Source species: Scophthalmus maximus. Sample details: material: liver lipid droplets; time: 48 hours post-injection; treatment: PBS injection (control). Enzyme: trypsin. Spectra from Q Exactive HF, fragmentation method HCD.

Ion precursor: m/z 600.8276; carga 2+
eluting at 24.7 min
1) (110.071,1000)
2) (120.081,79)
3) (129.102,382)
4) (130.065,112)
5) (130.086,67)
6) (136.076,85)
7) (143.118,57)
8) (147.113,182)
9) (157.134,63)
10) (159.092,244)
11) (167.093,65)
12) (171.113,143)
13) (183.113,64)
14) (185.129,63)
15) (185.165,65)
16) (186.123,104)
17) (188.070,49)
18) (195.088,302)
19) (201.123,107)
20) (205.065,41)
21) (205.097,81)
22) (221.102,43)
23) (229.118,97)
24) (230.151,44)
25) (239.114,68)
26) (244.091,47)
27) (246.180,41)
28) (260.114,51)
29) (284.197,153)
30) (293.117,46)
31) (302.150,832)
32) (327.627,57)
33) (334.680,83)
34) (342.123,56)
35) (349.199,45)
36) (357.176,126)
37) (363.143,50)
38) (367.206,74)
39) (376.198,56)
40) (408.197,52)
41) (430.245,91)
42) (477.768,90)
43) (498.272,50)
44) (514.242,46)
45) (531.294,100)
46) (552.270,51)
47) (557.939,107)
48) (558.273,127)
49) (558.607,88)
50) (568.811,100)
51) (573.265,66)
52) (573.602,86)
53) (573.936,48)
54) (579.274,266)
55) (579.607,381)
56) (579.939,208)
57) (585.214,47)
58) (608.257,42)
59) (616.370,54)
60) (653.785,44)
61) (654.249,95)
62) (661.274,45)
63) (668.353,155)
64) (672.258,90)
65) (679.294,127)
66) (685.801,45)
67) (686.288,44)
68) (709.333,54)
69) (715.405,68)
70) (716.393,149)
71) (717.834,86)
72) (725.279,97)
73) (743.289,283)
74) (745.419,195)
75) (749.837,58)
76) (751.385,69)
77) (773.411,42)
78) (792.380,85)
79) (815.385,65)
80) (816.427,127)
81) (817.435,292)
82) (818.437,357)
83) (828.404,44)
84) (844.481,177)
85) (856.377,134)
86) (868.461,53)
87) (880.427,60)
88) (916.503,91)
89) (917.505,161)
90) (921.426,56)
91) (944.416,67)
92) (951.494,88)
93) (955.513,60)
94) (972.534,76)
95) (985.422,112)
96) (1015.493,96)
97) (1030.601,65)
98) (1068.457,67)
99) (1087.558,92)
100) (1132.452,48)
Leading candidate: LDQVEQELVK (probable, 90%)
Mods: none | Formula: C52H89N13O19 | Share of listed intensity explained: 15% | Backbone bonds with an ion: 7 of 9 | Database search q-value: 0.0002 | Observed mass: 1199.641 Da
Explained peaks: 129.102 (y1-H2O) | 745.419 (y6) | 147.113 (y1) | 844.481 (y7) | 357.176 (b3) | 201.123 (a2) | 229.118 (b2) | 1087.558 (y9) | 477.768 (y8-H2O++) | 972.534 (y8) | 130.086 (y1-NH3) | 955.513 (y8-NH3) | 616.370 (y5) | 246.180 (y2)